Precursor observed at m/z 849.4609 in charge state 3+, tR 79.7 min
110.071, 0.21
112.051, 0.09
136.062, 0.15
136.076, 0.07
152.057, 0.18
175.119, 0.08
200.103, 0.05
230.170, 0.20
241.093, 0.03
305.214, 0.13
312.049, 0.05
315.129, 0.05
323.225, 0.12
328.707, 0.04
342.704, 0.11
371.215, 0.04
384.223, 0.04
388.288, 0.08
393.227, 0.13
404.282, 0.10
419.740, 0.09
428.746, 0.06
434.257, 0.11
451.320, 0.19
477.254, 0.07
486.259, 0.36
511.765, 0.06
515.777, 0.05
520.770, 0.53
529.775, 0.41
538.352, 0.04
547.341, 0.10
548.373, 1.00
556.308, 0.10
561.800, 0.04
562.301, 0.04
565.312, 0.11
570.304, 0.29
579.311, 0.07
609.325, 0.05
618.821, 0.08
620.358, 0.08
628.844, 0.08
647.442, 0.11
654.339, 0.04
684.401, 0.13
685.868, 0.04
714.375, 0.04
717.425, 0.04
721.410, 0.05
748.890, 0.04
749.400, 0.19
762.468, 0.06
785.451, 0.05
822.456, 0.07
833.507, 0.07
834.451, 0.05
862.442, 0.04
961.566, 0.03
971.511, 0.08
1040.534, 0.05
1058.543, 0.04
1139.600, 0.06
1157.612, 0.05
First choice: (+304.21)-ELHTADSVVNGSAQADVPK(+304.21) 99%
Mods: a TMTpro tag on the N-terminus and a TMTpro tag on K19
Formula: C97[13C]14H182N26[15N]4O37
Precursor mass error: -1.0 ppm
Backbone bonds with an ion: 17 of 18
Protein: Protein KTI12 homolog (KTI12, Q96EK9)
Position in protein: 154-172
Protein's organism: Homo sapiens
Observed mass: 2545.361 Da
Peak annotations: 110.071 -> immonium H, 200.103 -> internal-AQ, 305.214 -> intact tag, 315.129 -> internal-QAD, 342.704 -> b3++, 384.223 -> b4-H2O++, 393.227 -> b4++, 419.740 -> b5-H2O++, 428.746 -> b5++, 434.257 -> b1, 451.320 -> y1, 477.254 -> b6-H2O++, 486.259 -> b6++, 520.770 -> b7-H2O++, 529.775 -> b7++, 547.341 -> b2, 548.373 -> y2, 570.304 -> b8-H2O++, 579.311 -> b8++, 628.844 -> b9++, 647.442 -> y3, 684.401 -> b3, 685.868 -> b10++, 714.375 -> b11++, 748.890 -> b12-H2O++, 762.468 -> y4, 785.451 -> b4, 833.507 -> y5, 961.566 -> y6, 971.511 -> b6, 1040.534 -> b7-H2O, 1058.543 -> b7, 1139.600 -> b8-H2O, 1157.612 -> b8

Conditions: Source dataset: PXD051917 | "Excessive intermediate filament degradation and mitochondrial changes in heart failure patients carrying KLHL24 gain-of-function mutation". Sample organism: Homo sapiens. The digest was prepared with trypsin. The measurements used Orbitrap Exploris 480 as the mass spectrometer and HCD for fragmentation.